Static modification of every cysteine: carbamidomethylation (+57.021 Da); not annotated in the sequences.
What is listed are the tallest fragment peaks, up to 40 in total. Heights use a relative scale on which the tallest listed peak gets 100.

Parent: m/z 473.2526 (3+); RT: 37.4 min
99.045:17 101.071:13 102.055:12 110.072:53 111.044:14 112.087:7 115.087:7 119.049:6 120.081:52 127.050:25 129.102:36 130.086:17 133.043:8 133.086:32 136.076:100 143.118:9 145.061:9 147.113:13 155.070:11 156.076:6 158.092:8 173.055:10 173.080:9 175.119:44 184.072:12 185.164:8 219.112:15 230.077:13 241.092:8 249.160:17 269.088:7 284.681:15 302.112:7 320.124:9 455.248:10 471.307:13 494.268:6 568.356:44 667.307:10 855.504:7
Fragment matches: 112.087 (Imm-R-NH3); 136.076 (Imm-Y); 145.061 (a2); 158.092 (y1-NH3); 173.055 (b2); 175.119 (y1); 230.077 (b3); 269.088 (b4-H2O); 284.681 (y5²⁺); 471.307 (y4); 568.356 (y5); 855.504 (y8)
Proposed sequence: GDGGLYSSLPPAKR
Reliability: 0.90
Calculated monoisotopic mass: 1416.7361 Da
Precursor mass error: -0.1 ppm
Share of listed intensity explained: 39%
Backbone bonds with an ion: 6 of 13
Precursor neutral mass: 1416.736 Da
Order taken from the database: G1-D2, G4-Y6, S7-L9, P11-K13

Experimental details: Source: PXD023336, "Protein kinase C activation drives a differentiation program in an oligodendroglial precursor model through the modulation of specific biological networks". Origin (species): Homo sapiens. Experimental condition: strain: MO3.13 oligodendroglial cell line; material: cells; treatment: untreated control; medium: DMEM high glucose with 10% FBS. Protein digestion was performed with trypsin. Measured on Q Exactive (HCD).